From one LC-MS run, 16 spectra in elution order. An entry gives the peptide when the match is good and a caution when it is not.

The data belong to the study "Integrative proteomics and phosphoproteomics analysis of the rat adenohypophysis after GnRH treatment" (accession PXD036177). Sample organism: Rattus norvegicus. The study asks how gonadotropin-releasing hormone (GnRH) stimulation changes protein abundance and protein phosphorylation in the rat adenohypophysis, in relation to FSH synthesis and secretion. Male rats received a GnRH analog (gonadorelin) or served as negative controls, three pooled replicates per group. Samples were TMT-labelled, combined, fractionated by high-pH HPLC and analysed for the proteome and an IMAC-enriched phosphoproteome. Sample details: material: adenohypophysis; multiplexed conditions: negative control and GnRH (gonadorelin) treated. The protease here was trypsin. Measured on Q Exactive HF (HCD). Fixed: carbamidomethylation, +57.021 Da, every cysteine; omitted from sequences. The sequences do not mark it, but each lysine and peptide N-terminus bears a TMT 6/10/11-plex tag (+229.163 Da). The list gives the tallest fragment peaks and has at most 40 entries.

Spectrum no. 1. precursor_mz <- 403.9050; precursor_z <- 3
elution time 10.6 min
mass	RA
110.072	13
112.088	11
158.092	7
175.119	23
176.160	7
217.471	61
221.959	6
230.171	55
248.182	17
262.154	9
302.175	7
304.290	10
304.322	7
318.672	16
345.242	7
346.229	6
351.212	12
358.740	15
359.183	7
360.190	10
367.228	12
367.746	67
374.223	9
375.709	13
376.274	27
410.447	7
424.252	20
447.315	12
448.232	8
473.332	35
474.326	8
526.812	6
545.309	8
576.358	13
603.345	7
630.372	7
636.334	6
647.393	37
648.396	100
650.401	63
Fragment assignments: [(376.274, "y1"), (473.332, "y2"), (367.228, "b1"), (424.252, "b2"), (636.334, "b4"), (318.672, "b4^2"), (360.190, "b5-H2O^2"), (110.072, "imm H"), (230.171, "intact tag")]
Best match: HGPDTPK
Conf.: 98%
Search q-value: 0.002

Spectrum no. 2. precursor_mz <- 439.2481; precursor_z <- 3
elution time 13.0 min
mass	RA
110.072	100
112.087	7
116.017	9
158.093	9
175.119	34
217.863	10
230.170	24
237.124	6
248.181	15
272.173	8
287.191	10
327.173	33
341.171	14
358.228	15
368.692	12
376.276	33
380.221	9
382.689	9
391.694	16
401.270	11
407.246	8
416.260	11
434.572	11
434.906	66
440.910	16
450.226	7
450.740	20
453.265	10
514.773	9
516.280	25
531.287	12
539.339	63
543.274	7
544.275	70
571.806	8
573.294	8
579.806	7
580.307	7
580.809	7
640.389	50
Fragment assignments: [(175.119, "y1"), (416.260, "y3"), (531.287, "y4"), (287.191, "b1"), (450.740, "b6^2"), (514.773, "b7^2"), (158.093, "y1-NH3"), (112.087, "imm R-NH3"), (230.170, "intact tag")]
Best match: GRDQVDQLR
Conf.: 85%
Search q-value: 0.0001

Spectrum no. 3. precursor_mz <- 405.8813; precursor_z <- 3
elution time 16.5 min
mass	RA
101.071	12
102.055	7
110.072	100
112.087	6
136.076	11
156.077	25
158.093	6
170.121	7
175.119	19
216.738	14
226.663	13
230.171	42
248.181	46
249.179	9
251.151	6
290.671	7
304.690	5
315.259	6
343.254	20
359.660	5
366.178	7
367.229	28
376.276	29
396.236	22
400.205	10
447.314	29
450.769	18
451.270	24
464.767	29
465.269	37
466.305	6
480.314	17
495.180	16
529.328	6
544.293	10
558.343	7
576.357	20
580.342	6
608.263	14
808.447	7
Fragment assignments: [(175.119, "y1"), (495.180, "y3"), (608.263, "y4"), (343.254, "b1"), (480.314, "b2"), (304.690, "b3^2"), (158.093, "y1-NH3"), (315.259, "a1"), (400.205, "p-NH3^3"), (101.071, "imm Q"), (110.072, "imm H"), (112.087, "imm R-NH3"), (230.171, "intact tag")]
Best match: LHQLCCR
Conf.: 99%
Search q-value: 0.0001

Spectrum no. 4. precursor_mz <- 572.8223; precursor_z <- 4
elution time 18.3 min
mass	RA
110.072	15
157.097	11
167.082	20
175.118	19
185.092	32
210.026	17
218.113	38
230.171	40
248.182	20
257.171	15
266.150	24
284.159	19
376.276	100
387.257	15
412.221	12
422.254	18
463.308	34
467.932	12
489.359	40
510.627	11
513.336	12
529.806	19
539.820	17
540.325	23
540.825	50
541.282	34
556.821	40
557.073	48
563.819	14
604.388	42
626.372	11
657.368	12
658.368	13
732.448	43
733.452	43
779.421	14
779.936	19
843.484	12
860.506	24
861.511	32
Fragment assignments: [(376.276, "y1"), (513.336, "y2"), (257.171, "y2^2"), (467.932, "b8^3"), (556.821, "p-CH4SO^4"), (110.072, "imm H"), (230.171, "intact tag"), (557.073, "p-CH4SO^4 M+1")]
Best match: RLAEDDKDGVM(ox)AHK
Conf.: 90%
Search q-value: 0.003

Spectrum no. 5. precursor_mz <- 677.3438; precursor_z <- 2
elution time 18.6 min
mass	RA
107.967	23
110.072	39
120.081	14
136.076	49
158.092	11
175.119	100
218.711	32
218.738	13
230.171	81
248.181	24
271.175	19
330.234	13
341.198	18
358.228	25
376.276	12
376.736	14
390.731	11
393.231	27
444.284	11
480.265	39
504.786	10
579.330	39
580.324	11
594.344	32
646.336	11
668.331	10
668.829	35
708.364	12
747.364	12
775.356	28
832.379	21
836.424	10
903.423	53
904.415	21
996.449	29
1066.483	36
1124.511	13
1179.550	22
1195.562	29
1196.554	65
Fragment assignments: [(175.119, "y1"), (579.330, "y5"), (708.364, "y6"), (836.424, "y7"), (996.449, "y8"), (358.228, "b1"), (775.356, "b4"), (832.379, "b5"), (903.423, "b6"), (1066.483, "b7"), (1179.550, "b8"), (158.092, "y1-NH3"), (271.175, "y2-NH3"), (330.234, "a1"), (747.364, "a4"), (668.331, "p-H2O^2"), (668.829, "p-NH3^2"), (136.076, "imm Y"), (230.171, "intact tag")]
Best match: QCQEGAYLR
Conf.: 99%
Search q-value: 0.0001

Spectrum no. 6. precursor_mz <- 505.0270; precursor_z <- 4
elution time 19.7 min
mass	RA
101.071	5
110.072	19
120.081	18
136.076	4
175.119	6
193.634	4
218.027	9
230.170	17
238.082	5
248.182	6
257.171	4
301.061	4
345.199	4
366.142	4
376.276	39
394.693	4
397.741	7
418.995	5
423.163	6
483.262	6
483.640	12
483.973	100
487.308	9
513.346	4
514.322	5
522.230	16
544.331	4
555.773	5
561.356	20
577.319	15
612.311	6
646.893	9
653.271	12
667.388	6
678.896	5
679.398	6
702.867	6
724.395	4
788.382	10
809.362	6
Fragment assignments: [(376.276, "y1"), (257.171, "y2^2"), (397.741, "y5^2"), (514.322, "b3"), (555.773, "b8^2"), (612.311, "b9^2"), (110.072, "imm H"), (230.170, "intact tag")]
Best match: GNIETNHDLPPSHK
Conf.: 90%
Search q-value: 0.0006

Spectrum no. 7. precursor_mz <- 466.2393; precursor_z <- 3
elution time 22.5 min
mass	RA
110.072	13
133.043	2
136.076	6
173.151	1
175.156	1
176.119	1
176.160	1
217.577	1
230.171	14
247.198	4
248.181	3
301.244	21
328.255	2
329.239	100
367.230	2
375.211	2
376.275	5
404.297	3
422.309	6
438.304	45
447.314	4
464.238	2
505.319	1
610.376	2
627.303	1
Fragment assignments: [(376.275, "y1"), (447.314, "y2"), (610.376, "y3"), (464.238, "b2"), (627.303, "b3"), (133.043, "imm C(cam)"), (136.076, "imm Y"), (230.171, "intact tag")]
Best match: M(ox)SYCYAK
Conf.: 90%
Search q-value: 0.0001

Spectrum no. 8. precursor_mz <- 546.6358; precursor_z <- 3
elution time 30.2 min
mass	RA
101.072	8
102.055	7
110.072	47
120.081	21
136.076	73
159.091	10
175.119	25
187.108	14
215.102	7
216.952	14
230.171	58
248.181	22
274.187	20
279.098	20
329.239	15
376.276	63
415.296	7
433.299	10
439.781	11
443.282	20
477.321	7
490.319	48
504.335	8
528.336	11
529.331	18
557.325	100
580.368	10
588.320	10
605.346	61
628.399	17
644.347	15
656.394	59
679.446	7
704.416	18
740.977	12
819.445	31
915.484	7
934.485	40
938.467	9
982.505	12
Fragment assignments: [(376.276, "y1"), (490.319, "y2"), (605.346, "y3"), (704.416, "y4"), (982.505, "y6"), (329.239, "b1"), (443.282, "b2"), (557.325, "b3"), (656.394, "b4"), (934.485, "b6"), (588.320, "y3-NH3"), (529.331, "a3"), (628.399, "a4"), (819.445, "p^2"), (187.108, "internal DV-CO"), (215.102, "internal DV"), (279.098, "internal YD"), (136.076, "imm Y"), (230.171, "intact tag")]
Best match: VNNVYDVDNK
Conf.: 99%
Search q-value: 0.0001

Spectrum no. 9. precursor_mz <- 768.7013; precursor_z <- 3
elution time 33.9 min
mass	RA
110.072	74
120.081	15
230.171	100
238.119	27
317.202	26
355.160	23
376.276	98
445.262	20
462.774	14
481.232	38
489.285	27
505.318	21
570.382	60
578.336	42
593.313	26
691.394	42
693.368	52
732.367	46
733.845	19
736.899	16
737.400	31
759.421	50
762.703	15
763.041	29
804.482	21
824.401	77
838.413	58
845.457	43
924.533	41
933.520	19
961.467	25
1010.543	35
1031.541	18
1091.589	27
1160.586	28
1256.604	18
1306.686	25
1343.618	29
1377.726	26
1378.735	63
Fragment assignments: [(376.276, "y1"), (578.336, "y3"), (693.368, "y4"), (824.401, "y5"), (961.467, "y6"), (481.232, "y6^2"), (733.845, "y11^2"), (593.313, "b3"), (838.413, "b6"), (1256.604, "b10"), (1343.618, "b11"), (762.703, "p-H2O^3"), (110.072, "imm H"), (120.081, "imm F"), (230.171, "intact tag"), (763.041, "p-H2O^3 M+1")]
Best match: FTDSGTPSSFSHMDSDK
Conf.: 99%
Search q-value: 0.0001
Further peaks fit a co-eluting peptide: SQSAEIWEK, charge 2, m/z 768.43; its peaks: b2 445.262, y2 505.318, y3 691.394, y4 804.482, b6 845.457, y5 933.520, b7 1031.541, y7 1091.589, b8 1160.586

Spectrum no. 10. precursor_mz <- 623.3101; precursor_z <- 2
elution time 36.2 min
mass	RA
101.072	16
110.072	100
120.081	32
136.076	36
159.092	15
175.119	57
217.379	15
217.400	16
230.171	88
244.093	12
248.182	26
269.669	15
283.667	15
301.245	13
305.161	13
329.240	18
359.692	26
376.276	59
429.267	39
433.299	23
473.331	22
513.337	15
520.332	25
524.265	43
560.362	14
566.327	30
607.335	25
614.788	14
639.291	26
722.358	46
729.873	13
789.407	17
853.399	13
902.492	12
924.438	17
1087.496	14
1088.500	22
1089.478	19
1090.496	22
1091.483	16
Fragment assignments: [(175.119, "y1"), (524.265, "y4"), (639.291, "y5"), (329.240, "b1"), (607.335, "b3"), (722.358, "b4"), (853.399, "b5"), (924.438, "b6"), (305.161, "y2-NH3"), (301.245, "a1"), (120.081, "imm F"), (136.076, "imm Y"), (230.171, "intact tag")]
Best match: VYDDMAFR
Conf.: 99%
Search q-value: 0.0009

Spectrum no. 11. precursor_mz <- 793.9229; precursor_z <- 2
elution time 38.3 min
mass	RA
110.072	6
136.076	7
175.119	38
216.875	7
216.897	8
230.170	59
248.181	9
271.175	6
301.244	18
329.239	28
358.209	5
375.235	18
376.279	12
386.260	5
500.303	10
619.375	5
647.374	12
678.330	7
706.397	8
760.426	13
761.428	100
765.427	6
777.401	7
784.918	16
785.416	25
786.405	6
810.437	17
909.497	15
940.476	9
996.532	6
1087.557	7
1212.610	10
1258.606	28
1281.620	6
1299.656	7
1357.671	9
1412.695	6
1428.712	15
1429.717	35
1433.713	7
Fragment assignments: [(175.119, "y1"), (375.235, "y3"), (777.401, "y7"), (940.476, "y8"), (1087.557, "y9"), (1258.606, "y11"), (329.239, "b1"), (386.260, "b2"), (500.303, "b3"), (647.374, "b4"), (810.437, "b5"), (909.497, "b6"), (996.532, "b7"), (1212.610, "b9"), (1299.656, "b10"), (271.175, "y2-NH3"), (358.209, "y3-NH3"), (1281.620, "b10-H2O"), (301.244, "a1"), (619.375, "a4"), (784.918, "p-H2O^2"), (785.416, "p-NH3^2"), (136.076, "imm Y"), (230.170, "intact tag")]
Best match: VGNFYVSSESIR
Conf.: 99%
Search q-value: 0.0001

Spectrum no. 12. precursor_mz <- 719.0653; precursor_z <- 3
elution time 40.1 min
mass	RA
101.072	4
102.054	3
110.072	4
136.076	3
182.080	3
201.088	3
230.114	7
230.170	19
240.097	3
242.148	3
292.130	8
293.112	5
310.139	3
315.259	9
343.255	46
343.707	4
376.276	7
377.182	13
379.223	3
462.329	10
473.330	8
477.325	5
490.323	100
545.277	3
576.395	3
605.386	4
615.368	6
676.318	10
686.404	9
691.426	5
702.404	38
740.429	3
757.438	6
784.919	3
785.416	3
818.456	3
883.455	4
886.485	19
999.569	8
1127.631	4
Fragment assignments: [(376.276, "y1"), (473.330, "y2"), (757.438, "y4"), (999.569, "b7"), (110.072, "imm H"), (230.170, "intact tag")]
Best match: ANVVLLCGDLNM(ox)HPK
Conf.: 60%
Next best: ISNANESGPYKCK - 10%
Different peptides fit this precursor.

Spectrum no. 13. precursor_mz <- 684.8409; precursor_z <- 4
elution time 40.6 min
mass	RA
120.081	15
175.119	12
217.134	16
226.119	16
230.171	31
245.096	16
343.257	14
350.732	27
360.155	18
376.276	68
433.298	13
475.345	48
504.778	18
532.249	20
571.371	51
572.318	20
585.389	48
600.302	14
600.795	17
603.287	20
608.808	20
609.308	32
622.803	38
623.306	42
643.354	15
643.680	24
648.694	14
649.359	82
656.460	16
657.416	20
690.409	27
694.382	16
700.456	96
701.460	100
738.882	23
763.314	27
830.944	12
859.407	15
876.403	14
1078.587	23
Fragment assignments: [(175.119, "y1"), (532.249, "y5"), (603.287, "y6"), (763.314, "y7"), (876.403, "y8"), (690.409, "b4"), (1078.587, "b7"), (230.171, "intact tag")]
Best match: VM(ox)TIPYQPM(ox)PASSPVICAGGQDR
Conf.: 90%
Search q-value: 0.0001

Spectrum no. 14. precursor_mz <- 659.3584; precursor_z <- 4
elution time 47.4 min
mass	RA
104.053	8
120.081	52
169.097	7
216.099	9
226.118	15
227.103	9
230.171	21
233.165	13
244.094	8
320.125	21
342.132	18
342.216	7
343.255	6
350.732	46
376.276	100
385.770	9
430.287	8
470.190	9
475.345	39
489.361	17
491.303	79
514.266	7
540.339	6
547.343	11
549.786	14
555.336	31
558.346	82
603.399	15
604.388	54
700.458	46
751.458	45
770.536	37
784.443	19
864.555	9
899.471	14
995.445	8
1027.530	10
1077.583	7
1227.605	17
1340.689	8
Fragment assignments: [(376.276, "y1"), (491.303, "y2"), (604.388, "y3"), (751.458, "y4"), (343.255, "b1"), (430.287, "b2"), (558.346, "b3"), (784.443, "b5"), (899.471, "b6"), (1027.530, "b7"), (1227.605, "b9"), (1340.689, "b10"), (540.339, "b3-H2O"), (216.099, "internal SQ"), (226.118, "internal QP"), (227.103, "internal PE"), (244.094, "internal DQ"), (342.132, "internal PED"), (470.190, "internal QPED"), (120.081, "imm F"), (230.171, "intact tag")]
Best match: LSQPEDQAEINTGSALFIDK
Conf.: 99%
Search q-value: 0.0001

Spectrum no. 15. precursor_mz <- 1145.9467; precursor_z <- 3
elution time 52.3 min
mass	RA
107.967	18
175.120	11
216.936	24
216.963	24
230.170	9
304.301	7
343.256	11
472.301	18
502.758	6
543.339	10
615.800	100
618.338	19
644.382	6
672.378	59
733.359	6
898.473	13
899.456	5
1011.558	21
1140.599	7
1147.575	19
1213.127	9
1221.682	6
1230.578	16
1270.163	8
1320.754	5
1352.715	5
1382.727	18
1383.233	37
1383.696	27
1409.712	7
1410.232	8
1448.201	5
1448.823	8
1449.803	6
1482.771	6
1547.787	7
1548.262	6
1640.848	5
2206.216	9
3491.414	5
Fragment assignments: [(175.120, "y1"), (618.338, "y6"), (733.359, "y7"), (502.758, "y9^2"), (1230.578, "y11"), (615.800, "y11^2"), (1213.127, "y22^2"), (1382.727, "y25^2"), (1482.771, "y27^2"), (343.256, "b1"), (472.301, "b2"), (543.339, "b3"), (672.378, "b4"), (898.473, "b6"), (1011.558, "b7"), (1221.682, "b9"), (1320.754, "b10"), (1448.823, "b11"), (2206.216, "b18"), (1409.712, "b23^2"), (644.382, "a4"), (230.170, "intact tag"), (1383.233, "y25^2 M+1")]
Best match: LEAEPELPLVQPVFVTVDPERDDVAAMAR
Conf.: 99%
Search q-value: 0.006

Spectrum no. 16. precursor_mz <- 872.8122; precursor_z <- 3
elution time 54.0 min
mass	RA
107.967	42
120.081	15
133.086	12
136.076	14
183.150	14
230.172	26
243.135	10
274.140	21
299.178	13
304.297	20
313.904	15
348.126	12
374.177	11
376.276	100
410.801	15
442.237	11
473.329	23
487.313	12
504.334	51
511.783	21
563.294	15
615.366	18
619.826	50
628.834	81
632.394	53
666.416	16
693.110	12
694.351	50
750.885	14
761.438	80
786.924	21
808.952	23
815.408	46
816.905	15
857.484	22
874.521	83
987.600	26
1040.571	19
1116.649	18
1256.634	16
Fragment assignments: [(376.276, "y1"), (504.334, "y2"), (632.394, "y3"), (761.438, "y4"), (874.521, "y5"), (987.600, "y6"), (1116.649, "y7"), (615.366, "y8^2"), (666.416, "b4"), (1040.571, "b7"), (1256.634, "b9"), (628.834, "b9^2"), (694.351, "b10^2"), (750.885, "b11^2"), (815.408, "b12^2"), (487.313, "y2-NH3"), (857.484, "y5-NH3"), (511.783, "b7-H2O^2"), (619.826, "b9-H2O^2"), (243.135, "internal LE"), (348.126, "internal SEM"), (374.177, "internal EML"), (230.172, "intact tag")]
Best match: LHSVCTLSEMLEILEQQK
Conf.: 99%
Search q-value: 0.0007